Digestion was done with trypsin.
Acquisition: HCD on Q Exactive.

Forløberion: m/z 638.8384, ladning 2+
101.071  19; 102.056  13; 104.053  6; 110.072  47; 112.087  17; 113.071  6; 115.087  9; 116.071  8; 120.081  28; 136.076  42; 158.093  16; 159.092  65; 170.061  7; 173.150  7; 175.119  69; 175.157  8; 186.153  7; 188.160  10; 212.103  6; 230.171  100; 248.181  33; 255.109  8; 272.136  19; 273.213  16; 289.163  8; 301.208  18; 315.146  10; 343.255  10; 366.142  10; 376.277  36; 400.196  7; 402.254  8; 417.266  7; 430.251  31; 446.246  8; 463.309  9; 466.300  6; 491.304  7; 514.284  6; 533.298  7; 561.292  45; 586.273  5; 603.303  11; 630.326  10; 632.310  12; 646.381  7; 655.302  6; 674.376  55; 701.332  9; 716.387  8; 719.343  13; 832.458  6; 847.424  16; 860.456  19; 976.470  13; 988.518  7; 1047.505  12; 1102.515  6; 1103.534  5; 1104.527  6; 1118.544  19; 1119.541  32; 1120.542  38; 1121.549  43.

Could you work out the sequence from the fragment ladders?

The 2+ precursor at m/z 638.8384 corresponds to a neutral mass of 1275.662 Da.

The y series goes from the C-terminus, and its starting value is water plus a proton (19.018):
y1 175.119: +156.101 = R
y2 289.163: +114.044 = N
y4 603.303: +314.140 = a gap consistent with Q + W
y5 716.387: +113.084 = L/I
y6 847.424: +131.037 = M
y7 976.470: +129.046 = E
From the final y ion to the full peptide (MH+): 300.20 = A with the terminal +229.16

b series | from N-terminus | start H+ (1.007):
b1 301.208: +300.201 = A with the terminal +229.16
b2 430.251: +129.043 = E
b3 561.292: +131.041 = M
b4 674.376: +113.084 = L/I
b5 860.456: +186.080 = W
b6 988.518: +128.062 = Q
The gap from the last b ion to the whole peptide (MH+, less water) is 270.14, which corresponds to a gap consistent with N + R

With a calculated mass of 1275.660 Da, (tmt)-AEMIWQNR is the matched peptide. The mass differences alone cannot distinguish L from I.

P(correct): 0.99
Peak identities: 101.071 (imm(Q)), 102.056 (imm(E)), 104.053 (imm(M)), 112.087 (imm(R-NH3)), 158.093 (y1-NH3), 159.092 (imm(W)), 175.119 (y1), 230.171 (whole tag), 272.136 (y2-NH3), 273.213 (a1), 289.163 (y2), 301.208 (b1), 400.196 (y3-NH3), 402.254 (a2), 430.251 (b2), 533.298 (a3), 561.292 (b3), 586.273 (y4-NH3), 603.303 (y4), 630.326 (precursor-NH3²⁺), 646.381 (a4), 674.376 (b4), 716.387 (y5), 832.458 (a5), 847.424 (y6), 860.456 (b5), 976.470 (y7), 988.518 (b6)